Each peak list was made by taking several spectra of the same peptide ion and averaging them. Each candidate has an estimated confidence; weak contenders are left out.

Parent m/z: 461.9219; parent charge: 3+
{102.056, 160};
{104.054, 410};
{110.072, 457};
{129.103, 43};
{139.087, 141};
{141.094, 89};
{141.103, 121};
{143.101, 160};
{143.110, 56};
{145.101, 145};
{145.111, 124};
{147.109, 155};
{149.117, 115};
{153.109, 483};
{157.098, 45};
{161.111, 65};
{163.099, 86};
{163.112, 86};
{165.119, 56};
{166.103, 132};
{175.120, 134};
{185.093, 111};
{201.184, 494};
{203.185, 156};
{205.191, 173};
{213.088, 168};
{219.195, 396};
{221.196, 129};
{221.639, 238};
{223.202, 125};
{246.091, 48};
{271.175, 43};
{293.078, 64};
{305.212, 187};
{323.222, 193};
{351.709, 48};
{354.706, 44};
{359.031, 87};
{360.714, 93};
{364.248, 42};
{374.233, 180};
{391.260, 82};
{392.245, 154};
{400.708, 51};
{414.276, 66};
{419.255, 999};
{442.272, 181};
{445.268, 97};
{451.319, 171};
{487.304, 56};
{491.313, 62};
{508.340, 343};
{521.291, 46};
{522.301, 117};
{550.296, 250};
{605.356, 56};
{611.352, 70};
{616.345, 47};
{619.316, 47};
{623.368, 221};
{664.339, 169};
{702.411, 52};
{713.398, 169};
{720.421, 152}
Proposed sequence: [+304.2054]-NMNPDGK[+304.2054]
Match confidence: 0.99
PTMs: an iTRAQ 8-plex tag on the N-terminus and an iTRAQ 8-plex tag on K7; Molecular formula: C44[13C]14H98N16[15N]2O18S; Monoisotopic mass: 1382.7438 Da; Intensity explained: 34%; Bonds covered: 6 of 6; From protein: Large ribosomal subunit assembly factor BipA (bipA, P0DTT0); Location: 428-434
Fragment ions: 451.319: y1, 508.340: y2, 623.368: y3, 720.421: y4, 360.714: y4++, 419.255: b1, 550.296: b2, 664.339: b3, 491.313: y2-NH3, 605.356: y3-H2O, 702.411: y4-H2O, 351.709: y4-H2O++, 391.260: a1, 522.301: a2, 104.054: imm. M, 305.212: tag ion

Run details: Source species: Escherichia coli. Fragmentation: HCD.